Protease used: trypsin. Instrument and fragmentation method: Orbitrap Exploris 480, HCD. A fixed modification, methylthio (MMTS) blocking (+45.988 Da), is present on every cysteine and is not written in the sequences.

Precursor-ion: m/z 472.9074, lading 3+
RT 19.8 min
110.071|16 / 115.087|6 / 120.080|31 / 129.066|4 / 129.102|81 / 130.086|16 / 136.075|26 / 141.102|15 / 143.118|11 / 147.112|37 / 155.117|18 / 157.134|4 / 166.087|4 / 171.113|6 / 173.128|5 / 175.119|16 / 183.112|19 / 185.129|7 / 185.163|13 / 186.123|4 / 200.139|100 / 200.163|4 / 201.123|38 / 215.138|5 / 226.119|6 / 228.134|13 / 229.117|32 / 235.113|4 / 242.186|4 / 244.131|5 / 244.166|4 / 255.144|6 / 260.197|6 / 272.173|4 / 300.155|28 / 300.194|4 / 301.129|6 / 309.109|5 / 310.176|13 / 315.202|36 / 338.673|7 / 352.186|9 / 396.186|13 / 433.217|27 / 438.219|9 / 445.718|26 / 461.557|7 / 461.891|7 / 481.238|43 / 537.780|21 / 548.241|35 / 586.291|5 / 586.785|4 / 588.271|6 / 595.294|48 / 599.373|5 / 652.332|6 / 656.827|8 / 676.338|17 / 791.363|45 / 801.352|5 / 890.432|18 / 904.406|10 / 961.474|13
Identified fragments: internal AV-CO (143.118), internal LA-CO (157.134), internal AV (171.113), y1 (175.119), internal LA (185.129), a2 (200.139), internal ID-CO (201.123), b2 (228.134), internal ID (229.117), internal DK (244.131), internal DLA (300.155), y6++ (338.673), y7++ (396.186), y4 (433.217), y8++ (445.718), y9++ (481.238), y10++ (537.780), y5 (548.241), y11-H2O++ (586.291), y11-NH3++ (586.785), y11++ (595.294), y6 (676.338), y7 (791.363), y8 (890.432), y9 (961.474)
Assignment: NIDLAVDKDGNSR [firm, 99%]
PTMs: none; Chemical formula: C57H97N19O23; Calculated monoisotopic mass: 1415.7005 Da; Precursor error: -0.1 ppm; Bond coverage: 9 of 12; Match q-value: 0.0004; Stretches of unproven order: N1-I2, G10-S12